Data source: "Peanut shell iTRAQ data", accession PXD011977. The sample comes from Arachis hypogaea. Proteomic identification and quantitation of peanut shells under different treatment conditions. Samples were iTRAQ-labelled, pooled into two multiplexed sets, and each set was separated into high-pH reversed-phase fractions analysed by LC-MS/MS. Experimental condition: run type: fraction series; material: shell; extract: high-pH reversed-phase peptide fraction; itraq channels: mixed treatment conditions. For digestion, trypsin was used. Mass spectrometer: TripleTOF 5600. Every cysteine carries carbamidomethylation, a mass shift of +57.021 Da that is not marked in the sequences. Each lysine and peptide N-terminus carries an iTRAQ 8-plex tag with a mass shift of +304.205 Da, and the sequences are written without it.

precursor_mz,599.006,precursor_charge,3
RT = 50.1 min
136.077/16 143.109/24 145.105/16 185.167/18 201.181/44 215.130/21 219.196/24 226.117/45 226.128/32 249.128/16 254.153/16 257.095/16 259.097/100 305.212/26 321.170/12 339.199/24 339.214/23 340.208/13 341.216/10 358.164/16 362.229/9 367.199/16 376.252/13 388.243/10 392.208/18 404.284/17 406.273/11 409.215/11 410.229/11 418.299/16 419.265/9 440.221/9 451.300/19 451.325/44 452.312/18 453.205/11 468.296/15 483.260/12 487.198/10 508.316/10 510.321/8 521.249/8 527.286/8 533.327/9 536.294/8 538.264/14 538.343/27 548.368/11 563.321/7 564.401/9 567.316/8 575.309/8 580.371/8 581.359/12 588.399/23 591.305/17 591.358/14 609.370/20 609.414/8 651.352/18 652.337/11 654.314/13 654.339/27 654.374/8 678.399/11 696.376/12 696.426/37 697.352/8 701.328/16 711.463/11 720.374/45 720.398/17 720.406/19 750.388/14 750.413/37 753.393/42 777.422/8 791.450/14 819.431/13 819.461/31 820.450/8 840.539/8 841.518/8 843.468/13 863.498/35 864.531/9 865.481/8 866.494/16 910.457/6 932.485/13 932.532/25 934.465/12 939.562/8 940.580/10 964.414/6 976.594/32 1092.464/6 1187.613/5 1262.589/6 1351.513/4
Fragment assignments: 136.077 = immonium Y, 305.212 = intact tag, 367.199 = y6-NH3++, 409.215 = y3, 538.264 = y4, 651.352 = y5, 720.374 = b4, 750.413 = y6, 791.450 = a5, 819.461 = b5, 863.498 = y7, 932.532 = b6, 976.594 = y8
Rank 1: TANEVIIVIEAYR (99%)
Chemical formula: C74[13C]7H135N20[15N]O24 | Matched intensity: 19% | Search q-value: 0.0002 | Species: Arachis hypogaea | Neutral mass: 1793.996 Da | Residues the ladder does not order: T1-E4, A11-R13